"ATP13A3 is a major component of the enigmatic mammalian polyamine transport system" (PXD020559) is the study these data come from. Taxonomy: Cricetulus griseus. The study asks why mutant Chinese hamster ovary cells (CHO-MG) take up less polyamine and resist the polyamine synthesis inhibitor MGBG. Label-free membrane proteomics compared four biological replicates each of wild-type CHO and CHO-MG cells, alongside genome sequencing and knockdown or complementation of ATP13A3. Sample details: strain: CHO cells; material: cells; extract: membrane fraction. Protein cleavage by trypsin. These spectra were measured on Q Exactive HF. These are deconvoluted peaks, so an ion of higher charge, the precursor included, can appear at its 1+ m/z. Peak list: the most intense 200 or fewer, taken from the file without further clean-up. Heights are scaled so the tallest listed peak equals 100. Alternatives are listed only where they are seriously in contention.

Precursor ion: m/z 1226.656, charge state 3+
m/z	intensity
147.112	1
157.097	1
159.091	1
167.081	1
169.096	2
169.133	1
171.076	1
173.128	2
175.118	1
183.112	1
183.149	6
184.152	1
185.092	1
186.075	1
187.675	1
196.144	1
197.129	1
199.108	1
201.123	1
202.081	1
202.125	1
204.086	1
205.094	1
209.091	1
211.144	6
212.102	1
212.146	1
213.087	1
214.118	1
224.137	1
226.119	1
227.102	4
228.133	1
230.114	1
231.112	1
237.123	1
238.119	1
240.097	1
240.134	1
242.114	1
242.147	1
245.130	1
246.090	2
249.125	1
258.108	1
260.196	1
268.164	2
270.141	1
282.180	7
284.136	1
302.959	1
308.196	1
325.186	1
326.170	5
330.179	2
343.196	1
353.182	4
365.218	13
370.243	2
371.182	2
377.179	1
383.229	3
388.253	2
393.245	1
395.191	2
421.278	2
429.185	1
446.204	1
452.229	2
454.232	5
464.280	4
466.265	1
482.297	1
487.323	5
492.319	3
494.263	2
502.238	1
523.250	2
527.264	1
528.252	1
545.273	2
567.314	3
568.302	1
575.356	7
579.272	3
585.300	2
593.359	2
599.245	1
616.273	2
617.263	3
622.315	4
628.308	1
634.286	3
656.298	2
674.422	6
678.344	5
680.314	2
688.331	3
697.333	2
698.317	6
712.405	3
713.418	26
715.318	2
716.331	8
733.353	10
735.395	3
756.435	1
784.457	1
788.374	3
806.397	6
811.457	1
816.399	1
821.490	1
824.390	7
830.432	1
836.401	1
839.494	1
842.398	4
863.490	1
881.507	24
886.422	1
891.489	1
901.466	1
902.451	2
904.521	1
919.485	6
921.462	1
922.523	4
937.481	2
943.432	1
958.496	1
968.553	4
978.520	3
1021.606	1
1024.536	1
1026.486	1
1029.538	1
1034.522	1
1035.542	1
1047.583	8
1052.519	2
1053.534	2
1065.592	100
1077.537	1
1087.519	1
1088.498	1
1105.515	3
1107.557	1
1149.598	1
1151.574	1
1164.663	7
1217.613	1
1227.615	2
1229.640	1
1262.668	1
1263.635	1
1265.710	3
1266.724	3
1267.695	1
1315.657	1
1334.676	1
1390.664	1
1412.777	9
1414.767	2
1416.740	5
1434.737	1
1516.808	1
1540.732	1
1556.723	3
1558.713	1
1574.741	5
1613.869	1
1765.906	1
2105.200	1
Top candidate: TSSLMNVPSTSPWSVPLPLATVFTVPSPAPEVQLK (strong)
PTMs: none; Elemental formula: C169H269N39O50S; Explained intensity: 64%; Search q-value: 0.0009; Neutral mass: 3676.946 Da
Peak labels: y1 at 147.112, int. PS-CO at 157.097, imm. W at 159.091, int. PS-H2O at 167.081, int. PA at 169.096, int. VP-CO at 169.133, b2-H2O at 171.076, int. SL-CO at 173.128, int. SL-H2O at 183.112, int. PL-CO at 183.149, int. PL-CO iso1 at 184.152, int. PS at 185.092, int. VP at 197.129, int. PE-CO at 199.108, int. SL at 201.123, int. SL iso1 at 202.125, int. PE-H2O at 209.091, int. PL at 211.144, int. PL iso1 at 212.146, int. NV at 214.118, int. PE at 227.102, int. VQ at 228.133, int. FT-H2O at 231.112, int. LM at 245.130, int. MN at 246.090, int. FT at 249.125, b3-H2O at 258.108, y2 at 260.196, int. PLA at 282.180, int. PW at 284.136, int. PLP at 308.196, int. PEV at 326.170, int. PSPA at 353.182, y3-H2O at 370.243, int. PLAT at 383.229, y3 at 388.253, int. PAPE at 395.191, int. PLPL at 421.278, int. SLMN at 446.204, int. PEVQ at 454.232, int. PLATV at 482.297, y4 at 487.323, int. PLPLA at 492.319, int. PAPEV at 494.263, b5-H2O at 502.238, int. PEVQL at 567.314, int. PSPAPE at 579.272, b6-H2O at 616.273, b6-NH3 at 617.263, int. PAPEVQ at 622.315, b6 at 634.286, int. PSTSPW at 656.298, y6 at 713.418, b7-NH3 at 716.331, b7 at 733.353, y14²⁺ at 756.435, y7 at 784.457, y8-H2O at 863.490, y8 at 881.507, y10-H2O at 1047.583, y10 at 1065.592, b11-H2O at 1087.519, b11-NH3 at 1088.498, b11 at 1105.515, y11 at 1164.663, y12 at 1265.710, y12 iso1 at 1266.724, y13 at 1412.777, b15-H2O at 1556.723, b15 at 1574.741